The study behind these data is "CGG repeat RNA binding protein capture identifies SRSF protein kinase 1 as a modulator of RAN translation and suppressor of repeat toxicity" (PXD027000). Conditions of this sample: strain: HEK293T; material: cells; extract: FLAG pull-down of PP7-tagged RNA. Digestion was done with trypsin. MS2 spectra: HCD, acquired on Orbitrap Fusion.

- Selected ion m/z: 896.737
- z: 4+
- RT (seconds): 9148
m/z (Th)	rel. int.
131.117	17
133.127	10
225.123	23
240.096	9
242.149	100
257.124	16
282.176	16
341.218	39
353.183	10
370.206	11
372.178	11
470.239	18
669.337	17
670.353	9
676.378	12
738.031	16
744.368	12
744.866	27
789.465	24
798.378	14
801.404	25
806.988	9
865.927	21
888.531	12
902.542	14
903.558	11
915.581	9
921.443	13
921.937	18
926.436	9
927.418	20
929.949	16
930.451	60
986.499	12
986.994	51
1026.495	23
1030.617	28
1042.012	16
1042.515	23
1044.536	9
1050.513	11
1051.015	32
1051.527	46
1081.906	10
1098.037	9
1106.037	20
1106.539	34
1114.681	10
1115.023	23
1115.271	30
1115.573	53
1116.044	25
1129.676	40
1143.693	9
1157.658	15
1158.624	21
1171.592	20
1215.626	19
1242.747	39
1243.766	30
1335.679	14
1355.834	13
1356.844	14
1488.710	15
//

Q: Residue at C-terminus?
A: Lysine (K).

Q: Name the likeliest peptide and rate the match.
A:
#1 IQVLTDK(+4)IDVLLQQIEELGSEGK(+4)VEEAQGMMK(+4), probability 99%

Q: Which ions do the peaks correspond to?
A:
y2 282.176
y4 470.239
y6 669.337
y7 798.378
y8 927.418
y9 1026.495
y10 1158.624
y11 1215.626
y14 1488.710
y14++ 744.866
y15++ 801.404
y16++ 865.927
y17++ 930.451
y18++ 986.994
y19++ 1051.015
y21++ 1171.592
y29+++ 1081.906
b2 242.149
b3 341.218
b8 915.581
b9 1030.617
b10 1129.676
b11 1242.747
b12 1355.834
y1-H2O 133.127
y17-H2O++ 921.443
y17-NH3++ 921.937
y19-H2O++ 1042.012
y19-NH3++ 1042.515
y20-H2O++ 1106.037
y20-NH3++ 1106.539
b2-NH3 225.123
int(QQ) 257.124
int(LQQ) 370.206
int(IEE) 372.178
b12 isotope 1356.844

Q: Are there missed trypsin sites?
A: No site was missed.

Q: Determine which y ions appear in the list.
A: y2, y4, y6, y7, y8, y9, y10, y11, y14, y15, y16, y17, y18, y19, y21 and y29.